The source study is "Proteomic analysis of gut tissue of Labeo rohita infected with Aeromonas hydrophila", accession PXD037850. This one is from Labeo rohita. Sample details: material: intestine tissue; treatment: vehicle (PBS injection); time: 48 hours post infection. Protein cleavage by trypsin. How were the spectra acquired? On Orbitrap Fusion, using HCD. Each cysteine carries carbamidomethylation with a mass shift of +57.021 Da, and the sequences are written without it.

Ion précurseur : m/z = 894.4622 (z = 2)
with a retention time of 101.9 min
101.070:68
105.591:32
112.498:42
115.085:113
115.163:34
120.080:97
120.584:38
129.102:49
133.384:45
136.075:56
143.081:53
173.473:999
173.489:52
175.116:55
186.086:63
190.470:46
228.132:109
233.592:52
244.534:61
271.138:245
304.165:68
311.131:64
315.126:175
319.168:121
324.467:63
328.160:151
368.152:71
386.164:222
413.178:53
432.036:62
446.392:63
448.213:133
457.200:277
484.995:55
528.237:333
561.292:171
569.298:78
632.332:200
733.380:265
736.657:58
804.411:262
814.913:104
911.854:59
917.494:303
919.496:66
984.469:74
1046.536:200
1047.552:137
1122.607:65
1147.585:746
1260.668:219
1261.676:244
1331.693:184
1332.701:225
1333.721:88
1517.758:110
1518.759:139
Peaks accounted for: 175.12 = y1 | 319.17 = y3 | 448.21 = y4 | 561.29 = y5 | 632.33 = y6 | 733.38 = y7 | 804.41 = y8 | 917.49 = y9 | 1046.54 = y10 | 1147.59 = y11 | 1260.67 = y12 | 1331.69 = y13 | 1517.76 = y15 | 143.08 = b1 | 271.14 = b2 | 328.16 = b3 | 457.20 = b4 | 528.24 = b5 | 814.91 = y16-NH3²⁺ | 311.13 = b3-NH3 | 115.09 = a1 | 186.09 = int QG | 315.13 = int QGE | 386.16 = int QGEA | 101.07 = imm Q | 1261.68 = y12+i | 1332.70 = y13+i | 1518.76 = y15+i
Suggested sequence: [+43.0058]-VQGEAITELATALESGR
Probability: 90%
Calculated monoisotopic mass: 1786.9061 Da; Bonds covered: 15 of 16; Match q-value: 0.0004; Precursor neutral mass: 1786.910 Da